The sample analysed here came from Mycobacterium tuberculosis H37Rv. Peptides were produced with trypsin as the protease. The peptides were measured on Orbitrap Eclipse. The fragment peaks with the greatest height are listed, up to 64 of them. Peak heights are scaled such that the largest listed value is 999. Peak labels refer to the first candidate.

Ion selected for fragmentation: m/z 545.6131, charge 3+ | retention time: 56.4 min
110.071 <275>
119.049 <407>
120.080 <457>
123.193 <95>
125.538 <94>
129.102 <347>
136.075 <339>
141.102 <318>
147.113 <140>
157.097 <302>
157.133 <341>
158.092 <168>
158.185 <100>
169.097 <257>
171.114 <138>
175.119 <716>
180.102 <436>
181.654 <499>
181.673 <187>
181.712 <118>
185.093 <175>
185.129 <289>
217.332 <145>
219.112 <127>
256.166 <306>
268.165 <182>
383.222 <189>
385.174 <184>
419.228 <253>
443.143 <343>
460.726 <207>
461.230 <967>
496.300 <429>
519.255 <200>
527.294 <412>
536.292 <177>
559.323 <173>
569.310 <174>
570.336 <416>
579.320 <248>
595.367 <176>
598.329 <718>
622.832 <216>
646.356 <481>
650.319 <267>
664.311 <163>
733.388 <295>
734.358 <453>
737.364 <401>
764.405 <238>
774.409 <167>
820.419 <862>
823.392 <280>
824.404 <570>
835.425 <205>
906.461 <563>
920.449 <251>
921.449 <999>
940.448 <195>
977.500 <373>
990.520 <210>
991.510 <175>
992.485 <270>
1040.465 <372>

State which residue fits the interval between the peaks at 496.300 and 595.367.
The match is valine (V): gap 99.067, residue mass 99.068.

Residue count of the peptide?
Peptide length = 15 residues.

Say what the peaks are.
m/z 175.119: y(1) +R
m/z 496.300: y(4) +LAH
m/z 595.367: y(5) +V
m/z 940.448: y(8) +DDD
m/z 519.255: y(9)++ +P
m/z 527.294: b(5)
m/z 598.329: b(6) +A
m/z 1040.465: b(10)
m/z 158.092: y(1)-NH3
m/z 570.336: a(6)
m/z 110.071: Imm-H

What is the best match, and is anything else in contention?
RGELAAPDDDVLAHR - 99%
Probable co-eluting peptide: VGLSSSALAER, charge 2, m/z 545.30; its peaks: b(2) 157.097, y(5) 559.323, y(6) 646.356, y(7) 733.388, y(8) 820.419, y(10) 990.520